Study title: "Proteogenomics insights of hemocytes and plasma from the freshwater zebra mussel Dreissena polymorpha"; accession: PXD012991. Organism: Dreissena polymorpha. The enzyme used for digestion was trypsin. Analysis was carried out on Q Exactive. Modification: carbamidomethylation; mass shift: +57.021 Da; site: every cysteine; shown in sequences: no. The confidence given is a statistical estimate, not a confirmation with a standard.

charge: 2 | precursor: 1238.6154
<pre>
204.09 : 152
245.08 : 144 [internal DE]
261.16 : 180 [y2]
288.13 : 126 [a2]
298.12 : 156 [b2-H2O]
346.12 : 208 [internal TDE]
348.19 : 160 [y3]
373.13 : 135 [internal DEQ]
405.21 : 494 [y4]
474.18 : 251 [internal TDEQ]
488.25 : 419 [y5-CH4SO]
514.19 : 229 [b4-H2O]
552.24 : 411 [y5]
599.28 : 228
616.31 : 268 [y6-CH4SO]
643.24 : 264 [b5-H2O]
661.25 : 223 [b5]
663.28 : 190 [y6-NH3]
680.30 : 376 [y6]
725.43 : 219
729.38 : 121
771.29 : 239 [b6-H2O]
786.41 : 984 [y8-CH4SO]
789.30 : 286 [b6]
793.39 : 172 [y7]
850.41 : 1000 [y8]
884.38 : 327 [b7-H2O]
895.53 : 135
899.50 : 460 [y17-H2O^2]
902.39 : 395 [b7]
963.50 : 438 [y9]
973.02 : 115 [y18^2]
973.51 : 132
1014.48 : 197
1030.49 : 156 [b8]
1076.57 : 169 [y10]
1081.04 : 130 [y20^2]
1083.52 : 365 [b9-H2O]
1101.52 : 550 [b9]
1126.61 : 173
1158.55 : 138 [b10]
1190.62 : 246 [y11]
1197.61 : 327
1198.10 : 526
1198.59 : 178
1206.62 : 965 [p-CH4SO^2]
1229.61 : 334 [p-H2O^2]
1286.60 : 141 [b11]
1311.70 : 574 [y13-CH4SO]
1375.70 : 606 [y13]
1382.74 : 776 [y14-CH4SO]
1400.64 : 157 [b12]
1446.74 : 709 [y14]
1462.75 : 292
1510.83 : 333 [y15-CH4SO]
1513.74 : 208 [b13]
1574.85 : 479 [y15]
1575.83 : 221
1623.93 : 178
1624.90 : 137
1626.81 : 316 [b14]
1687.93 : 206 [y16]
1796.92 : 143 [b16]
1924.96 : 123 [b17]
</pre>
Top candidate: EWTDEQLKAGQNIIGLQM[Oxidation]GSNK
Estimated probability: 0.99
Modifications: oxidation on M18
Chemical formula: C105H170N30O37S
Monoisotopic mass: 2475.2064 Da
Mass error: +4.0 ppm
Bonds covered: 18 of 21
Protein match: Transgelin (DPMN_050046, A0A9D4CG07)
Residues: 154-175
Species: Dreissena polymorpha
Measured neutral mass: 2475.216 Da
Order taken from the database: E1-W2, T3-D4, N21-K22